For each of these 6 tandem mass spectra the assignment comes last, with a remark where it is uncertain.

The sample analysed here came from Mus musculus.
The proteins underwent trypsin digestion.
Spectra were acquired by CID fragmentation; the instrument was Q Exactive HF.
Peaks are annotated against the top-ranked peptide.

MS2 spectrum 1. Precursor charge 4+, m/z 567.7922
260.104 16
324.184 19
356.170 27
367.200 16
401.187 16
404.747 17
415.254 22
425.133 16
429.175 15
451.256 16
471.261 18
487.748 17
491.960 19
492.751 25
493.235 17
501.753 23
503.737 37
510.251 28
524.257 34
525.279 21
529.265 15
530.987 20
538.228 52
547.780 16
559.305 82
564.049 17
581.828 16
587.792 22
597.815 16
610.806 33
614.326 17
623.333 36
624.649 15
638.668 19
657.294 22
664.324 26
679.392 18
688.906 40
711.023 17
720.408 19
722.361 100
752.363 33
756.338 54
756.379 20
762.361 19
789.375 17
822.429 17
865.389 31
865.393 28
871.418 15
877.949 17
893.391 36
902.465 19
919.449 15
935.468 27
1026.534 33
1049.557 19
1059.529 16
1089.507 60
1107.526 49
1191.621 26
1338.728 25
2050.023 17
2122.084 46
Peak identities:
559.305	y4
722.361	y5
935.468	y7
2050.023	y17
356.170	b3
756.338	b7
893.391	b8
503.737	b9(2+)
1107.526	b10
610.806	b11(2+)
2122.084	b18
623.333	y10-NH3(2+)
679.392	y11-H2O(2+)
1089.507	b10-H2O
865.393	a8
Candidate: FAHIDGDHLTLLNVYH[Carbamidomethyl]AFK (confidence 70%)
Measured neutral mass: 2267.140 Da

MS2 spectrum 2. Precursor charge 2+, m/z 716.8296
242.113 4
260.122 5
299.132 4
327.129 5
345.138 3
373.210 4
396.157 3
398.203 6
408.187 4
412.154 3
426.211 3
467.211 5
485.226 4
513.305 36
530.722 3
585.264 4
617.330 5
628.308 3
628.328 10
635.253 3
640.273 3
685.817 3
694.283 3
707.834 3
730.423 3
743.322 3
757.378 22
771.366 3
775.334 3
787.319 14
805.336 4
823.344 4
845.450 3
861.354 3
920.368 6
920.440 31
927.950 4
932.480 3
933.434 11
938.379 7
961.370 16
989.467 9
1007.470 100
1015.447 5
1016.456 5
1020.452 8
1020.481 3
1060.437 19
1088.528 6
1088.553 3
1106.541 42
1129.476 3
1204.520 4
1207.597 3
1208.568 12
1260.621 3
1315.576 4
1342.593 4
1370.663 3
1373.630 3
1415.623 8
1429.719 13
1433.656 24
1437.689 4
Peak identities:
513.305	y5
628.328	y6
757.378	y7
920.440	y8
1007.470	y9
1106.541	y10
1207.597	y11
327.129	b4
805.336	b8
920.368	b9
989.467	y9-H2O
1088.528	y10-H2O
1260.621	y12-H2O
408.187	b5-H2O
787.319	b8-H2O
707.834	precursor-H2O(2+)
Candidate: GD[Dehydrated]ATVSYEDPPTAK (confidence 50%) / GDAT[Dehydrated]VSYEDPPTAK (confidence 35%)
The site of the modification is ambiguous.
Measured neutral mass: 1431.645 Da

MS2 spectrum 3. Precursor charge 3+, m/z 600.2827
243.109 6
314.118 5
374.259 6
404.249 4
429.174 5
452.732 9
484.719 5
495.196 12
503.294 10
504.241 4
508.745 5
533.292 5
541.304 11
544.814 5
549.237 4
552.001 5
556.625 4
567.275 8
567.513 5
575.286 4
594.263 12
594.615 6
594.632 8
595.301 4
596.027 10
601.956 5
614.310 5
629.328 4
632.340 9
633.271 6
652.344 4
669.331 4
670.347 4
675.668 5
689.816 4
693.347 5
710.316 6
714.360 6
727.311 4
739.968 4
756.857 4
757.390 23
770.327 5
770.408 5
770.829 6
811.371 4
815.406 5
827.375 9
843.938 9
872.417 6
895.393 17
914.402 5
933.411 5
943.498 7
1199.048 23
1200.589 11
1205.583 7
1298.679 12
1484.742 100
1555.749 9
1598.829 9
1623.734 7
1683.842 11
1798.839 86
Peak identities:
404.249	y4
541.304	y5
670.347	y6
757.390	y7
452.732	y8(2+)
1205.583	y11
243.109	b2
495.196	b4
594.263	b5
895.393	b8
770.327	b14(2+)
652.344	y6-H2O
594.615	precursor-NH3(3+)
1798.839	precursor
770.829	b14(2+) 13C
Candidate: [Carbamidomethyl]-GQDHVVSDFSEHGSLK (confidence 65%) / GQDH[Carbamidomethyl]VVSDFSEHGSLK (confidence 5%)
The site of the modification is ambiguous.
Measured neutral mass: 1797.826 Da

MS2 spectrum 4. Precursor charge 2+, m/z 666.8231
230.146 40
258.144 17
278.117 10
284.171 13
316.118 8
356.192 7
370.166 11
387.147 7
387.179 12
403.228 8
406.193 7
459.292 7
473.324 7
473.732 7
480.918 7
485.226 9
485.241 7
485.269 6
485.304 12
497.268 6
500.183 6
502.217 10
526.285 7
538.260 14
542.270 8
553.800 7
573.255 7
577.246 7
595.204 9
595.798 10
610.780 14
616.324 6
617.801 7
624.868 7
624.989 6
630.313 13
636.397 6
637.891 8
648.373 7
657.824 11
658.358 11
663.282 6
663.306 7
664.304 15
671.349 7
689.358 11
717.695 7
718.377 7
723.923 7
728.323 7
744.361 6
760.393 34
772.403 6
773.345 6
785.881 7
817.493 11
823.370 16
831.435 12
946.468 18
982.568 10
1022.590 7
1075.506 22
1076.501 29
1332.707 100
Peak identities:
284.171	y2
689.358	y5
760.393	y6
831.435	y7
946.468	y8
473.732	y8(2+)
1075.506	y9
538.260	y9(2+)
258.144	b2
502.217	b4
573.255	b5
773.345	b7
671.349	y5-H2O
230.146	a2
657.824	precursor-H2O(2+)
1076.501	y9 13C
Candidate: [Carbamidomethyl]-SLEDAAEYIHK (confidence 65%)
Measured neutral mass: 1331.632 Da

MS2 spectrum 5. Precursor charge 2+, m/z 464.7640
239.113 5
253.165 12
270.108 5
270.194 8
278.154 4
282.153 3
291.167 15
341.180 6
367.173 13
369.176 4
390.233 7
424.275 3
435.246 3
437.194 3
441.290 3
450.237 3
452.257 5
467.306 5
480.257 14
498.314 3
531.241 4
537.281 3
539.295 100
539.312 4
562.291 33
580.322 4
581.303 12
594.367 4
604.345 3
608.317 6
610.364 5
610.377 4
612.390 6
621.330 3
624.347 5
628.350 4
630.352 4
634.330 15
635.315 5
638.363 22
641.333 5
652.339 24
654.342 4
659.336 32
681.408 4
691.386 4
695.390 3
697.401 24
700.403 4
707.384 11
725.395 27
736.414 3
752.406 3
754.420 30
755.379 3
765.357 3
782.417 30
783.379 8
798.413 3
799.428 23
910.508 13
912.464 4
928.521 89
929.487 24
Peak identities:
291.167	y3
390.233	y4
562.291	y6
659.336	y7
270.194	b2
539.295	b5
638.363	b6
725.395	b7
782.417	b8
641.333	y7-H2O
798.413	y8-NH3
253.165	b2-NH3
621.330	b6-NH3
707.384	b7-H2O
610.364	a6
697.401	a7
754.420	a8
928.521	precursor
270.108	internal PGD
369.176	internal PGDV
Candidate: LRPGDVSGK (confidence 99%)
Matched intensity: 62%; Measured neutral mass: 927.513 Da

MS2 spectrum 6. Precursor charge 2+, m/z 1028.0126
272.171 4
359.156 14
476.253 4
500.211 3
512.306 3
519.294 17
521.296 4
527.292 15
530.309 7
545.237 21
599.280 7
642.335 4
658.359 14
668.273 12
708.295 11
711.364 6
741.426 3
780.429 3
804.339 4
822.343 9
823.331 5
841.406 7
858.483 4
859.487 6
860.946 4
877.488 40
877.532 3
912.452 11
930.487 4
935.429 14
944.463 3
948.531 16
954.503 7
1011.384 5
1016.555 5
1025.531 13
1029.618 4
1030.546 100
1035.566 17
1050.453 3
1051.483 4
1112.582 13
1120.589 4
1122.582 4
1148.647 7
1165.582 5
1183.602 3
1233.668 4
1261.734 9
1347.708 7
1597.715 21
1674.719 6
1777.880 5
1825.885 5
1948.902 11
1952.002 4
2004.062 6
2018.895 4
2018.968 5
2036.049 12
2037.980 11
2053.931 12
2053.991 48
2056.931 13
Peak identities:
530.309	y4
658.359	y5
858.483	y7
1120.589	y9
1233.668	y10
1347.708	y11
1825.885	y14
359.156	b3
545.237	b4
708.295	b5
822.343	b6
935.429	b7
1050.453	b8
804.339	b6-H2O
Candidate: [Carbamidomethyl]-TAEWYNIDFSLQNQLR (confidence 75%)
Measured neutral mass: 2054.011 Da